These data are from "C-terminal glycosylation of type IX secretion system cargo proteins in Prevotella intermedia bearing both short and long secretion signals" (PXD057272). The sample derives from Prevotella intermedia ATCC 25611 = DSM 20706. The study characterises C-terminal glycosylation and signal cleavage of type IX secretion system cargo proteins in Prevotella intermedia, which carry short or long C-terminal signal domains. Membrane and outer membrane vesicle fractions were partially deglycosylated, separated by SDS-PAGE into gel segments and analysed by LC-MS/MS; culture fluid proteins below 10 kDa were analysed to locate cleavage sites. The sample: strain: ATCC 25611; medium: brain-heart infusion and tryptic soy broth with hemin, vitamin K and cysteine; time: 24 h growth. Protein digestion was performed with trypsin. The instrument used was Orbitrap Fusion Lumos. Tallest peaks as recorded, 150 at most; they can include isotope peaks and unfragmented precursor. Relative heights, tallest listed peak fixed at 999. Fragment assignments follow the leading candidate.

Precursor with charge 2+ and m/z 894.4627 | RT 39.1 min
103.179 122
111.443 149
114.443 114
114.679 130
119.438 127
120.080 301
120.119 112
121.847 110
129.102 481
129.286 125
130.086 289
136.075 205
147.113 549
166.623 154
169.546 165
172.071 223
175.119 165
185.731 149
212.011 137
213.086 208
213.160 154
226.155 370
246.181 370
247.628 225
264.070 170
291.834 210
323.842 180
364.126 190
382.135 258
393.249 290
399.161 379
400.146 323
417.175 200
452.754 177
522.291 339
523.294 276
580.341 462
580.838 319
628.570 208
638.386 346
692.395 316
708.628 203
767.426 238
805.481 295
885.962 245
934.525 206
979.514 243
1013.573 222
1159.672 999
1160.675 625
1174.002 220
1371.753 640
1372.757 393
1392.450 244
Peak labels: 147.113 -> y1+ +K, 246.181 -> y2+ +V, 393.249 -> y3+ +F, 522.291 -> y4+ +E, 692.395 -> y6+ +GI, 805.481 -> y7+ +L, 934.525 -> y8+ +E, 1159.672 -> y10+ +PK, 580.341 -> y10++, 1371.753 -> y12+ +PD, 172.071 -> b2+ +GN, 417.175 -> b5+ +SGT, 129.102 -> y1-H2O+, 130.086 -> y1-NH3+, 399.161 -> b5-H2O+, 400.146 -> b5-NH3+, 213.086 -> internal PD, 226.155 -> internal PK, 638.386 -> internal PKELGI, 120.080 -> immonium F, 580.838 -> y10++ isotope, 1160.675 -> y10+ isotope, 1372.757 -> y12+ isotope
Candidate peptides:
- GNSGTPDPKELGIEFVK (prob. 99%)
Modifications: none
Molecular formula: C79H126N20O27
Precursor error: +0.4 ppm
Bonds covered: 10 of 16
Measured neutral mass: 1786.911 Da